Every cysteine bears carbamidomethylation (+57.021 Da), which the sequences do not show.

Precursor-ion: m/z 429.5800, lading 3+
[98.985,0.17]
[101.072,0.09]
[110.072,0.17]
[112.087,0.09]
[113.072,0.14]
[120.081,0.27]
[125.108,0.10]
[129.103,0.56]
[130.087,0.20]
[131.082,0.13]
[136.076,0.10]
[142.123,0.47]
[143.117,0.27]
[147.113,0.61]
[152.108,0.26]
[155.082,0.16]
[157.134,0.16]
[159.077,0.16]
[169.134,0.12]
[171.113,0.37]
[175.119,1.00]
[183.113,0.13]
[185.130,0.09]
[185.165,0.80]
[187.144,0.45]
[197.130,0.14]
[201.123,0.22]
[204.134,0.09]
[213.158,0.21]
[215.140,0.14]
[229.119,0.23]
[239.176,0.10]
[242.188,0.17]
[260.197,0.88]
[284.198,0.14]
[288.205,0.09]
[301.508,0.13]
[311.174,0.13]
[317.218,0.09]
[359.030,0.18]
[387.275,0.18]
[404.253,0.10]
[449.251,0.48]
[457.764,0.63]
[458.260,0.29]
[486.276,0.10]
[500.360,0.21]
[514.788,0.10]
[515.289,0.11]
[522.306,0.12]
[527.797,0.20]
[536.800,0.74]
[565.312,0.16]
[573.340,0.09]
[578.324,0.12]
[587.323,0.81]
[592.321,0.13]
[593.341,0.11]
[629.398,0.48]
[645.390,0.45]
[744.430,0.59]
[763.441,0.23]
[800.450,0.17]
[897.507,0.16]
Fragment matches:
- 175.12: y1 +R
- 457.76: y7 2+
- 536.80: y9 2+ +GT
- 587.32: y10 2+ +T
- 215.14: b2 +LT
- 800.45: y6-NH3
- 449.25: y7-NH3 2+
- 527.80: y9-H2O 2+
- 578.32: y10-H2O 2+
- 197.13: b2-H2O
- 187.14: a2
- 112.09: imm(R-NH3)
- 120.08: imm(F)
Proposed sequence: LTGTPPLRFER
Conf.: strong
Also possible: n/a
Modified residues: none; Theoretical neutral mass: 1285.7143 Da; Bond coverage: 4 of 10; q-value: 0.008; Precursor neutral mass: 1285.718 Da; Residues the ladder does not order: G3-T4, P5-E10

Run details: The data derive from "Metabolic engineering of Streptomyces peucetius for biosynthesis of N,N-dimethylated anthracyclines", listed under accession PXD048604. Source species: Streptomyces peucetius subsp. caesius. Proteolysis was carried out with trypsin. MS/MS on Q Exactive HF, fragmentation by HCD.